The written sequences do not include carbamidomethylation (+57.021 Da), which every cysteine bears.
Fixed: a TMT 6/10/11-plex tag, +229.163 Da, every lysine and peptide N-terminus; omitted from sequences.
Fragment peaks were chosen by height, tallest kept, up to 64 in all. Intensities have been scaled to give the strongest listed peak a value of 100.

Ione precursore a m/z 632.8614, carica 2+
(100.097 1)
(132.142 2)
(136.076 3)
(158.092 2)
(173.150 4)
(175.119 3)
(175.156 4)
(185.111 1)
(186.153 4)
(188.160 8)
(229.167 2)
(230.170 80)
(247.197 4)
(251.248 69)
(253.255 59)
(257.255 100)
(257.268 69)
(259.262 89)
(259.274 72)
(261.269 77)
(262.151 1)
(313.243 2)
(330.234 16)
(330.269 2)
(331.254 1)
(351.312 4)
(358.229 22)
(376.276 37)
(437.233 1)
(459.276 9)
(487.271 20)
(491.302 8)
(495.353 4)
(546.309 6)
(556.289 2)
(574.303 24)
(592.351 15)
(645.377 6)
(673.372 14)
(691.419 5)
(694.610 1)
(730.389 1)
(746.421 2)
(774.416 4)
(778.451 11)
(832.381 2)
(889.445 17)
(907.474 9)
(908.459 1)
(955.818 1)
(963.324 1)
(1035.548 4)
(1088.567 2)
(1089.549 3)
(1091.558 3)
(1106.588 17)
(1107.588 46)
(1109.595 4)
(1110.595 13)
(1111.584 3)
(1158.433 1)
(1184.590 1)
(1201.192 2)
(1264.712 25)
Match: QESVTDK, 0.99
Share of listed intensity explained: 31%; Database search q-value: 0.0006
Annotation:
intact tag	230.170
y_1	376.276
precursor	1264.712
b_3	574.303
b_1	358.229
b_2	487.271
b_6	889.445
a_1	330.234
y_3	592.351
b_4	673.372
y_5	778.451
a_2	459.276
y_2	491.302
a_4	645.377
a_3	546.309
y_4	691.419
b_5	774.416
b_3-H2O	556.289
a_5	746.421

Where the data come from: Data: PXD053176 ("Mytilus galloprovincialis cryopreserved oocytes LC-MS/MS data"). Source species: Mytilus galloprovincialis. Sample conditions: material: oocytes; multiplexed conditions: seawater control, DMSO 1.5 M, ethylene glycol 1.5 M, each cryoprotectant with flash freezing or monitored slow freezing; fraction: 2. The sample was digested using trypsin. Instrument = LTQ Orbitrap Elite.